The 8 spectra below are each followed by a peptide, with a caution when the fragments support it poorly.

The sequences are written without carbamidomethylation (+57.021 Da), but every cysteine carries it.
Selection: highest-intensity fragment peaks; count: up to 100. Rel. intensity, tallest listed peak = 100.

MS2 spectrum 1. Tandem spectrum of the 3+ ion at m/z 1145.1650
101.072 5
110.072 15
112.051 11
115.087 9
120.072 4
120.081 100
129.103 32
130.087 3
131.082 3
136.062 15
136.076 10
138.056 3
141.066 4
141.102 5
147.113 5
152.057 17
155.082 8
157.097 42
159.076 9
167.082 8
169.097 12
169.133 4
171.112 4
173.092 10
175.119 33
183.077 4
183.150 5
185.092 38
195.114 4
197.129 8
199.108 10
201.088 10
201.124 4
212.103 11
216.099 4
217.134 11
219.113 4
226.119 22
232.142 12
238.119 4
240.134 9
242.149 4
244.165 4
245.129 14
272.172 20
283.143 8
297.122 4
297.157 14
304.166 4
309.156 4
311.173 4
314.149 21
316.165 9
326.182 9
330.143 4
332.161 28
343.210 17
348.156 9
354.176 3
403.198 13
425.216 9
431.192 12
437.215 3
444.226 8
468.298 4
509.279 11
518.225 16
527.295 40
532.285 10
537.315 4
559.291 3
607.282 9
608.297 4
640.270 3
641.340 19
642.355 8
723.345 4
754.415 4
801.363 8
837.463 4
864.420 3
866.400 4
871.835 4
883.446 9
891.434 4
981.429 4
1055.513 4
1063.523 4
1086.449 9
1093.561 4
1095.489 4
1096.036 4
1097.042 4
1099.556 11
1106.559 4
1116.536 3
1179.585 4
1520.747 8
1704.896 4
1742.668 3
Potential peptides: {"SPFADGTS(+79.97)NGSYDHLALGGNLS(+79.97)QNNLNPSPAR via the M+2 peak": "unlikely", "SPFADGT(+79.97)SNGSYDHLALGGNLS(+79.97)QNNLNPSPAR via the M+2 peak": "unlikely", "SPFADGTSNGS(+79.97)YDHLALGGNLS(+79.97)QNNLNPSPAR via the M+2 peak": "unlikely", "SPFADGTSNGSY(+79.97)DHLALGGNLS(+79.97)QNNLNPSPAR via the M+2 peak": "unlikely"}
Assignments (best match):
F immonium	120.081
a2	157.097
y5	527.295
b2	185.092
y1	175.119
b3	332.161
b3-H2O	314.149
y6	641.340
y3	343.210
b5	518.225
H immonium	110.072
int PF	245.129
b4	403.198
int PA	169.097
int PFAD	431.192
y5-H2O	509.279
int NP	212.103
int PF-CO	217.134
Y immonium	136.076
y3-NH3	326.182
int GT	159.076
int PFA	316.165
y15-NH3²⁺	801.363
y15-H3PO4	1520.747
b2-H2O	167.082
Q immonium	101.072
int PA-CO	141.102
y7	754.415
y11-H3PO4	1179.585
int LG	171.112
int ALG	242.149
int FA	219.113
a3	304.166
int GT-H2O	141.066
int GT-CO	131.082
int DHLA	437.215

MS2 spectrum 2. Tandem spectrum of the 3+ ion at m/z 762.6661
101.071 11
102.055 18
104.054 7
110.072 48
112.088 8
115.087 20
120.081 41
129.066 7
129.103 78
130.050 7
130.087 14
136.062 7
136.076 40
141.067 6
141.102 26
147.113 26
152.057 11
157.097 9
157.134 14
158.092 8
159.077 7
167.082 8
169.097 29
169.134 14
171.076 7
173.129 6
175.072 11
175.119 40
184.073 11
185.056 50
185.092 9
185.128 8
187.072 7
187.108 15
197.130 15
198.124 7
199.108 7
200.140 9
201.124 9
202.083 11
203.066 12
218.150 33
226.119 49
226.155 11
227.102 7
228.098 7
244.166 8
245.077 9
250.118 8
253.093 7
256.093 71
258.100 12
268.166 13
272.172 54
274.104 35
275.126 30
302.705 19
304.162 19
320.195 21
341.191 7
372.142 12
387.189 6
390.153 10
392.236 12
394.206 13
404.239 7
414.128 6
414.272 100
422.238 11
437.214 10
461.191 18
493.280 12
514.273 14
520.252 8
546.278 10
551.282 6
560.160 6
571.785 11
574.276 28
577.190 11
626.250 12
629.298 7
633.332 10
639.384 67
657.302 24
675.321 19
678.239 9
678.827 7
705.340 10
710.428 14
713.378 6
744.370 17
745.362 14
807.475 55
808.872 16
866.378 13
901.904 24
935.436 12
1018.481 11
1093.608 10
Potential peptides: {"HHDALTYS(+79.97)DNDEPAPQPVAK via the M+1 peak": "probable", "HHDALTY(+79.97)SDNDEPAPQPVAK via the M+1 peak": "unlikely"}
Mods: phosphorylation on S8 | Bond coverage: 11 of 19
Assignments (best match):
y4	414.272
y1-H2O	129.103
y6	639.384
y8	807.475
H immonium	110.072
Y immonium	136.076
y2	218.150
b2	275.126
b5	574.276
y1	147.113
y6²⁺	320.195
b6	675.321
E immonium	102.055
b4	461.191
y1-NH3	130.087
y7	710.428
int PVA	268.166
b11-H3PO4²⁺	626.250
int PQPVA	493.280
b3-H2O	372.142
int PQPV	422.238
Q immonium	101.071
a5	546.278
b3	390.153
int HDAL	437.214
y2-NH3	201.124
y2-H2O	200.140
y8²⁺	404.239

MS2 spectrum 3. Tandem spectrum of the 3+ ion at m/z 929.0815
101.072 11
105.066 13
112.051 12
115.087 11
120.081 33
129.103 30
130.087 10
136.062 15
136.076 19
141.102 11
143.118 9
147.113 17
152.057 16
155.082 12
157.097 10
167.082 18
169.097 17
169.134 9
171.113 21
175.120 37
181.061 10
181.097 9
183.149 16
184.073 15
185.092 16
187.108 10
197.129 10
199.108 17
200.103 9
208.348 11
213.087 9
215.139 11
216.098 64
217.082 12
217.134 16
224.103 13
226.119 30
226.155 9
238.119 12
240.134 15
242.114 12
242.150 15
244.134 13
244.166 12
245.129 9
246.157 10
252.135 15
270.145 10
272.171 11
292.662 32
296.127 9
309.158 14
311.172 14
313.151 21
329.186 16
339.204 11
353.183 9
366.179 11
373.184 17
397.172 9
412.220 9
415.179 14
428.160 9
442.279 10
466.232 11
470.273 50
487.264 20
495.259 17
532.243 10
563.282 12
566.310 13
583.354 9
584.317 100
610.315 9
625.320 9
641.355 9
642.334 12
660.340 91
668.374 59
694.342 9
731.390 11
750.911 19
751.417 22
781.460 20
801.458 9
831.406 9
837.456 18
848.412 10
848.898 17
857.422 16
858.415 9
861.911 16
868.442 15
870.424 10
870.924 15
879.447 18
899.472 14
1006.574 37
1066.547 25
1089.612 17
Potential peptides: {"LGAVSGGSGWAFGSGM(+15.99)PMGGS(+79.97)PGVPPGSAR via the M+1 peak": "possible", "TPAT(+79.97)ASVFTNDNPFQAGSPAAPPSTMK": "unlikely", "LGAVS(+79.97)GGSGWAFGSGMPM(+15.99)GGSPGVPPGSAR via the M+1 peak": "unlikely", "LGAVS(+79.97)GGSGWAFGSGM(+15.99)PMGGSPGVPPGSAR via the M+1 peak": "unlikely"}
Assignments (best match):
y6	584.317
y1	175.120
F immonium	120.081
y6²⁺	292.662
b2	171.113
y5	487.264
y9	837.456
y4-NH3	373.184
b3	242.150
y5²⁺	244.134
y6-H2O	566.310
y2	246.157
a2	143.118

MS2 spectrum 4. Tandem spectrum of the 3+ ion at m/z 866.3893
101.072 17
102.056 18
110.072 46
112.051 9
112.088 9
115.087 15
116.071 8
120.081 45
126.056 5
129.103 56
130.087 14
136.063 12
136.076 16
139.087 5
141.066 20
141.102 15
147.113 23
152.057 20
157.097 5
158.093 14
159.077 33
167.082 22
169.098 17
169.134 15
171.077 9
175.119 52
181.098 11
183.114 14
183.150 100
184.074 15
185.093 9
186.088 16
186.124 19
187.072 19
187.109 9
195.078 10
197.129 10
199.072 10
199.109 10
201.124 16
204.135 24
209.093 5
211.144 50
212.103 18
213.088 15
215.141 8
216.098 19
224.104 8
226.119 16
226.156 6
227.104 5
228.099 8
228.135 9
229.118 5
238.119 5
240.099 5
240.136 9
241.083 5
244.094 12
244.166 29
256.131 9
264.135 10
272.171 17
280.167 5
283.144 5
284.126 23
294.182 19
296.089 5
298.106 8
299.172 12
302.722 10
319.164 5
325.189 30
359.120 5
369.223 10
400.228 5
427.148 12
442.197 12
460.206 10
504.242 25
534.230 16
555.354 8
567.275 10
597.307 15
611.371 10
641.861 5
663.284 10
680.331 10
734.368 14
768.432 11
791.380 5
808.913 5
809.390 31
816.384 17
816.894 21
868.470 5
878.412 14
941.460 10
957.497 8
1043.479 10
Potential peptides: {"GEPLNTNGVNGEHLSTS(+79.97)PAHGGADGK via the M+1 peak": "likely", "GEPLNTNGVNGEHLS(+79.97)TSPAHGGADGK via the M+1 peak": "unlikely"}
Assignments (best match):
y1-H2O	129.103
H immonium	110.072
a2	159.077
y9	809.390
y6	504.242
y2	204.135
b3	284.126
y1	147.113
y2-H2O	186.124
b2	187.072
E immonium	102.056
y10-H3PO4	878.412
y1-NH3	130.087
y2-NH3	187.109
a3	256.131
y3	319.164
y9-H2O	791.380

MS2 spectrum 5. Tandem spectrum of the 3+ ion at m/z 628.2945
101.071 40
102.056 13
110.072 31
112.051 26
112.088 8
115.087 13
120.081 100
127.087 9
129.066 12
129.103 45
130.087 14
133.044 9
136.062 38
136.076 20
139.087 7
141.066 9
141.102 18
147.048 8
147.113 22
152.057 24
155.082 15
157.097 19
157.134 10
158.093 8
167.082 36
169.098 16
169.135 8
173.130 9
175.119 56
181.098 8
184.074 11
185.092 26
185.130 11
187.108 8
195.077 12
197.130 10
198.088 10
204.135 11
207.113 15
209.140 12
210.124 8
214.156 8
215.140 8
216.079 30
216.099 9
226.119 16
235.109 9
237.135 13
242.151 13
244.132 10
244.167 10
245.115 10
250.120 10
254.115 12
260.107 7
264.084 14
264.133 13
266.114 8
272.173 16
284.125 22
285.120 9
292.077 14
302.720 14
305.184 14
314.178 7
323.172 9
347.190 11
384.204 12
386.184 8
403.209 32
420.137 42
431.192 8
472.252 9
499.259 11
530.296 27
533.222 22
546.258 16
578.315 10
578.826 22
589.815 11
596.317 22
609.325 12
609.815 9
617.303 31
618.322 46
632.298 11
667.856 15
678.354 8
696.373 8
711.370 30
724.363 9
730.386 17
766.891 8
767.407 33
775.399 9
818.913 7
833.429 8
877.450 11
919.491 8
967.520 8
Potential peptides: {"CMQLVSPSLAS(+79.97)PPQTGK via the M+2 peak": "probable"}
Mods: phosphorylation on S11 | Bond coverage: 9 of 16
Assignments:
y1-H2O	129.103
b3	420.137
Q immonium	101.071
y8-H3PO4	767.407
y5	530.296
y1	147.113
b4	533.222
y3	305.184
y1-NH3	130.087
b2	292.077
a2	264.084
y8-H3PO4²⁺	384.204
y2	204.135
b5	632.298
a1	133.044
y10-H3PO4	967.520
y2-NH3	187.108
y7-H3PO4	696.373
y6²⁺	314.178

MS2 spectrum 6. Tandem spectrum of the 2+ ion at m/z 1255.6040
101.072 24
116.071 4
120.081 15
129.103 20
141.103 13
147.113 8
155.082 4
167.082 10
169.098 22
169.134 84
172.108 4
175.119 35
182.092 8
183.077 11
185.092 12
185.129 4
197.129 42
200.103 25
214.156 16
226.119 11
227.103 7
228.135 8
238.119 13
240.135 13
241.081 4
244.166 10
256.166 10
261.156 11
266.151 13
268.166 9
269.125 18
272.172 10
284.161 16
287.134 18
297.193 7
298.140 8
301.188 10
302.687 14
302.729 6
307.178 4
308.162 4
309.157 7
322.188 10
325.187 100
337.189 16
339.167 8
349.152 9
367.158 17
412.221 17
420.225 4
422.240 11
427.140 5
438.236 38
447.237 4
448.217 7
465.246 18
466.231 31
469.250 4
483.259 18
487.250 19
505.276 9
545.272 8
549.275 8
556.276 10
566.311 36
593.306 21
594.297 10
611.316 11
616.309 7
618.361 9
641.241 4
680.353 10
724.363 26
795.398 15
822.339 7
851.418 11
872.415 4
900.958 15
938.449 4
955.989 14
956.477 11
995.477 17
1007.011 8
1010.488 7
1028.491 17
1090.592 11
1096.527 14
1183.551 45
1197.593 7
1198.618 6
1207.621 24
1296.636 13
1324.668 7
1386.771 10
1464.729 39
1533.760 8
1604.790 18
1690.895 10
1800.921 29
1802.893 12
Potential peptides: {"QASPVQPVAS(+79.97)PALSTGSGNNPFFR via the M+1 peak": "confident"}
Mods: phosphorylation on S10 | Bond coverage: 16 of 23
Assignments:
int PVQ	325.187
y11	1183.551
y14	1464.729
y4	566.311
y1	175.119
b5-NH3	466.231
y18-H3PO4	1800.921
y14-NH3²⁺	724.363
b2	200.103
a1	101.072
b6-H2O	593.306
b3-H2O	269.125
b5-H2O	465.246
b3	287.134
b5	483.259
y16-H3PO4	1604.790
int SPVQ	412.221
b4-NH3	367.158
y9	995.477
int SPV	284.161
F immonium	120.081
y18-H3PO4²⁺	900.958
y10	1096.527
y12	1296.636
int SPV-H2O	266.151
b6	611.316
b2-NH3	183.077
y7	851.418
int PVQP	422.240
y5	680.353
y2	322.188
b6-NH3	594.297
int PVA	268.166
y15-H3PO4	1533.760
b2-H2O	182.092
a2	172.108
y8	938.449
y3	469.250

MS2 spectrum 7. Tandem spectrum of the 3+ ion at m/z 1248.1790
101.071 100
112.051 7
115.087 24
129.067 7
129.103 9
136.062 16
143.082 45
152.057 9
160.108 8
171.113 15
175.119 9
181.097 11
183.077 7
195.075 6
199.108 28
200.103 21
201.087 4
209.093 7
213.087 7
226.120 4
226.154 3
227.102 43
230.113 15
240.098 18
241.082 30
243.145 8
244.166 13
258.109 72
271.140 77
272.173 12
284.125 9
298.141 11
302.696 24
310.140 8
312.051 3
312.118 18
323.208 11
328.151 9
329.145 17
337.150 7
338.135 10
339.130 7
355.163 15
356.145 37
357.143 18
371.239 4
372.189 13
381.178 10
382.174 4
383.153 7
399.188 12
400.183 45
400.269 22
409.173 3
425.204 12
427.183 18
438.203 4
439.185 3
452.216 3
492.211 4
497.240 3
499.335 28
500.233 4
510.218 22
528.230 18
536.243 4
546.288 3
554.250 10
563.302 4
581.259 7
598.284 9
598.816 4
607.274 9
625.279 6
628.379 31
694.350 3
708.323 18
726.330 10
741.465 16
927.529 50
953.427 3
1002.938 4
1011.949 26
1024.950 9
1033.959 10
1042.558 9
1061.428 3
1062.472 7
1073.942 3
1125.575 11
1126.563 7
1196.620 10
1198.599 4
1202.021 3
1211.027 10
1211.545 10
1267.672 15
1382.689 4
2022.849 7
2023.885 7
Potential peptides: {"AAQEPTPEEAT(+79.97)PEATPDSDEDDAAT(+79.97)DGEIEVRPK via the M+1 peak": "possible", "AAQEPTPEEATPEATPDS(+79.97)DEDDAAT(+79.97)DGEIEVRPK via the M+1 peak": "unlikely", "AAQEPTPEEATPEAT(+79.97)PDSDEDDAAT(+79.97)DGEIEVRPK via the M+1 peak": "unlikely"}
Assignments (best match):
Q immonium	101.071
b3	271.140
int DAA	258.109
y8	927.529
b2	143.082
b4	400.183
int PEE	356.145
y5	628.379
y4	499.335
a2	115.087
y3	400.269
int PEEA	427.183
int AQE	329.145
y6	741.465
y12-H3PO4	1267.672
int QEP	355.163
a4	372.189
y2	244.166
int EPTP	425.204
int PEAT	399.188
int PEA	298.141
y11-H3PO4	1196.620
int PTPEE	554.250
int PEE-H2O	338.135
int EPT	328.151
b6	598.284
y9	1042.558
y1-H2O	129.103
int EPT-H2O	310.140
a3	243.145
b6-NH3	581.259
b4-NH3	383.153
int QEP-H2O	337.150
y13-H3PO4	1382.689
y11-H3PO4²⁺	598.816
y6²⁺	371.239
b4-H2O	382.174
y10-H3PO4²⁺	563.302
y2-H2O	226.154
y19-NH3²⁺	1061.428
b5	497.240
b9	953.427

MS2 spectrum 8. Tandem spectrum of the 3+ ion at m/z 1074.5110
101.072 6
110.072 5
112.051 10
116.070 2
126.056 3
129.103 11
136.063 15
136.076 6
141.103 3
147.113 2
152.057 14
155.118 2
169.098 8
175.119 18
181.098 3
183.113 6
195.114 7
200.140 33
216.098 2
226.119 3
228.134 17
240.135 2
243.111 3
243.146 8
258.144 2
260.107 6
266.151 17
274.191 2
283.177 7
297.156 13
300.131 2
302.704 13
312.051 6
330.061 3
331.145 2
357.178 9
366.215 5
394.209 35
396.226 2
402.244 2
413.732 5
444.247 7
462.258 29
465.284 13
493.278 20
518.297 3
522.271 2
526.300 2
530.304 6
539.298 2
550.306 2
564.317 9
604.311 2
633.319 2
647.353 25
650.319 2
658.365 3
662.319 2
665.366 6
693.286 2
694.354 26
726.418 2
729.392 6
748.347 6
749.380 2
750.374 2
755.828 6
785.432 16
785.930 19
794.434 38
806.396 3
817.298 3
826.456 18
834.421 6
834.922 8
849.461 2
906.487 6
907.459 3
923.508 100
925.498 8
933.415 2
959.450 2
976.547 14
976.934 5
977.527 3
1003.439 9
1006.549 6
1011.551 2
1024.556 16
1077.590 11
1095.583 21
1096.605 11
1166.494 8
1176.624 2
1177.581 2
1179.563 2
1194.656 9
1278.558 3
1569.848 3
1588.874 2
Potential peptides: {"KNS(+79.97)TLSITS(+79.97)NANNQPPAQVATPPAQQQVR via the M+1 peak": "unlikely", "KNS(+79.97)TLSIT(+79.97)SNANNQPPAQVATPPAQQQVR via the M+1 peak": "unlikely", "KNST(+79.97)LSITS(+79.97)NANNQPPAQVATPPAQQQVR via the M+1 peak": "unlikely", "KNST(+79.97)LSIT(+79.97)SNANNQPPAQVATPPAQQQVR via the M+1 peak": "unlikely"}
Assignments (best match):
y8	923.508
y15²⁺	794.434
int QPPA	394.209
int QV-CO	200.140
y8²⁺	462.258
y10	1095.583
int PPAQV	493.278
y15-NH3²⁺	785.930
y1	175.119
y7	826.456
int PPA	266.151
int QV	228.134
y15-H2O²⁺	785.432
y9	1024.556
int PAQ	297.156
y10-H2O	1077.590
int PPAQVA	564.317
y11	1194.656
b2	243.146
int PA	169.098
int PP	195.114
y4	530.304
y6	729.392
y8-NH3	906.487
y9-H2O	1006.549
Q immonium	101.072
y7²⁺	413.732
int PA-CO	141.103
y5	658.365
b2-NH3	226.119
y15-H2O	1569.848
int NQ	243.111
int PAQV	396.226
y2	274.191
b5-H3PO4	526.300
b7-H3PO4	726.418
int NAN	300.131
y3	402.244
y10-H2O²⁺	539.298
y16-H2O²⁺	849.461
int PPAQQ	522.271

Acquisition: This sample is of Neurospora crassa origin. Peptides were produced with trypsin as the protease. MS instrument: Q Exactive.